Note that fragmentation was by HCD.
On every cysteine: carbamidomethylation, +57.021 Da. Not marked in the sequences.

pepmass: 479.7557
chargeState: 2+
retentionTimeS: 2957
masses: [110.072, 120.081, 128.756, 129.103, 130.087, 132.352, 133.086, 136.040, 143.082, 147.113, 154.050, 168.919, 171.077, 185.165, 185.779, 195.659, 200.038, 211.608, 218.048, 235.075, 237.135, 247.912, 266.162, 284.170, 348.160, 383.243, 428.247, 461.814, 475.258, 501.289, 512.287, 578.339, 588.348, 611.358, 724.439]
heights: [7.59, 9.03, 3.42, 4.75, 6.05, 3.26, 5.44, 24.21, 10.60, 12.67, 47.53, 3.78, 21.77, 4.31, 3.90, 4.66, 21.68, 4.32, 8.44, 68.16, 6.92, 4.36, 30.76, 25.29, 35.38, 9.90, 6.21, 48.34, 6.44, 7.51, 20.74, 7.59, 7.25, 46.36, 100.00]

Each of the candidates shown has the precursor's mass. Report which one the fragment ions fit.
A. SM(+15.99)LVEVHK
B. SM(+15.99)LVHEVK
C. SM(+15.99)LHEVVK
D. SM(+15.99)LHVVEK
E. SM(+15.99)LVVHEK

It's A: SM(+15.99)LVEVHK. For the b and y ions, the match counts are 8 for A, 6 for B, 5 for C, 5 for D and 6 for E.

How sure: very strong
Fragment matches: y1+ 147.113, y2+ 284.170, y3+ 383.243, y4+ 512.287, y5+ 611.358, y6+ 724.439, b2+ 235.075, b3+ 348.160, y1-H2O+ 129.103, y1-NH3+ 130.087, y2-H2O+ 266.162, b2-CH4SO+ 171.077, internal VH 237.135, Imm-H 110.072